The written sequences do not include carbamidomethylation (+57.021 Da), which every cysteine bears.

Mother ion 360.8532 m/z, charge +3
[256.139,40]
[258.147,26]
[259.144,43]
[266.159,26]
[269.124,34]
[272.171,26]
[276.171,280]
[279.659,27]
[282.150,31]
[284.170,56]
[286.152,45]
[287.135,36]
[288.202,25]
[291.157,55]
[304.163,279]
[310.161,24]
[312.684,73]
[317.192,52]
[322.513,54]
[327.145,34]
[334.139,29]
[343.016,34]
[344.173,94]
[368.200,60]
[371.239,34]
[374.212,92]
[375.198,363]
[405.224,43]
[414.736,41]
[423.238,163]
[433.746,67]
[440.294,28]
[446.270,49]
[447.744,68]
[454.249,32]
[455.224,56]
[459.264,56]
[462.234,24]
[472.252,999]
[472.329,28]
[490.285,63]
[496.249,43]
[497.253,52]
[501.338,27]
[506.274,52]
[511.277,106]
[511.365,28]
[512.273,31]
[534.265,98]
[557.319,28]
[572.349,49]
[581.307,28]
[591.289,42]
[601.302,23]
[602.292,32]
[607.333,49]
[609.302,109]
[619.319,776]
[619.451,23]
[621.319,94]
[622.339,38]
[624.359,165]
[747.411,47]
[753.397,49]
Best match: GEFKFPAER [almost certain]
Elemental formula: C50H73N13O14; Calculated mass: 1079.5400 Da; Precursor error: -2.1 ppm; Explained intensity: 62%; Precursor neutral mass: 1079.538 Da
Annotation: {"276.171": "int FK", "286.152": "y2-H2O", "287.135": "y2-NH3", "304.163": "y2", "310.161": "y5++", "334.139": "b3", "374.212": "y6++", "375.198": "y3", "423.238": "int FKF", "447.744": "y7++", "455.224": "y4-NH3", "462.234": "b4", "472.252": "y4", "581.307": "a5", "591.289": "b5-H2O", "602.292": "y5-NH3", "609.302": "b5", "619.319": "y5", "747.411": "y6"}

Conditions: The sample material stems from Myxococcus xanthus. The study asks how the diguanylate cyclase DmxA is recruited to the cell division site in Myxococcus xanthus and how its cytokinesis-timed c-di-GMP burst yields phenotypically similar daughter cells. Proximity labelling with miniTurbo-tagged baits (DmxA, FtsK) versus an sfGFP-miniTurbo control was used in cephalexin-treated cells to find divisome partners. Recorded for this sample: material: cells; treatment: biotin 100 µM and cephalexin 35 µg/ml; time: 4 h; medium: 1% CTT liquid medium; extract: streptavidin enrichment of biotinylated proteins, on-bead tryptic digest. Protein cleavage by trypsin. Spectra were recorded on Orbitrap Exploris 480 using HCD fragmentation.